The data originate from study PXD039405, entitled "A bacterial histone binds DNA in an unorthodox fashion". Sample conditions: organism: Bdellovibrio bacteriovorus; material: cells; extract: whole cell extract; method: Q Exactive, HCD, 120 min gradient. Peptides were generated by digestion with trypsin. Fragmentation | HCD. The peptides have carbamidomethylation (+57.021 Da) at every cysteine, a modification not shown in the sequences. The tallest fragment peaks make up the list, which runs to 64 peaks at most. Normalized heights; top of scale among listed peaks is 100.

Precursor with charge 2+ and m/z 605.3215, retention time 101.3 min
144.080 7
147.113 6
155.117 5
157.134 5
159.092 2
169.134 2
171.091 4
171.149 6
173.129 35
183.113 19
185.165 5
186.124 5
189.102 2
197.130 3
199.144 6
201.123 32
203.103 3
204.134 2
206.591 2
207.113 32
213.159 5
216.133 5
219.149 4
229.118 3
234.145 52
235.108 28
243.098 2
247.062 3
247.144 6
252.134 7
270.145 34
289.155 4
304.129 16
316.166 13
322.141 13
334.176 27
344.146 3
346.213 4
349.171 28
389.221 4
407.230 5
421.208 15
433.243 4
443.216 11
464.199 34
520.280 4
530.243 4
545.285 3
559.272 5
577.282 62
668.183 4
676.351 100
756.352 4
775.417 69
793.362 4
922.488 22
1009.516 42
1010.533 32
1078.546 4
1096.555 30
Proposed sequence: LSSFVVLDDSK
Probability correct: 0.99
Modified residues: none | Elemental formula: C54H88N12O19 | Precursor mass error: -0.3 ppm | Matched intensity: 86% | Cleavages seen: 10 of 10 | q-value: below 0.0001 | Protein: Cation:proton antiporter (Bd2084, Q6MLC8) | Position in protein: 679-689 | Protein's organism: Bdellovibrio bacteriovorus | Neutral mass: 1208.628 Da | Residues whose order the peaks leave open: none
Explained peaks:
144.080 7 ?
147.113 6 y1
155.117 5 ?
157.134 5 ?
159.092 2 ?
169.134 2 ?
171.091 4 ?
171.149 6 VV-CO internal
173.129 35 a2
183.113 19 b2-H2O
185.165 5 VL-CO internal
186.124 5 ?
189.102 2 ?
197.130 3 ?
199.144 6 VV internal
201.123 32 b2
203.103 3 ?
204.134 2 ?
206.591 2 ?
207.113 32 SF-CO internal
213.159 5 VL internal
216.133 5 y2-H2O
219.149 4 FV-CO internal
229.118 3 LD internal
234.145 52 y2
235.108 28 SF internal
243.098 2 ?
247.062 3 ?
247.144 6 FV internal
252.134 7 ?
270.145 34 b3-H2O
289.155 4 ?
304.129 16 SSF-H2O internal
316.166 13 SFV-H2O internal
322.141 13 SSF internal
334.176 27 SFV internal
344.146 3 LDD internal
346.213 4 FVV internal
349.171 28 y3
389.221 4 ?
407.230 5 ?
421.208 15 SSFV internal
433.243 4 SFVV internal
443.216 11 VLDD internal
464.199 34 y4
520.280 4 ?
530.243 4 ?
545.285 3 ?
559.272 5 y5-H2O
577.282 62 y5
668.183 4 ?
676.351 100 y6
756.352 4 ?
775.417 69 y7
793.362 4 ?
922.488 22 y8
1009.516 42 y9
1010.533 32 ?
1078.546 4 y10-H2O
1096.555 30 y10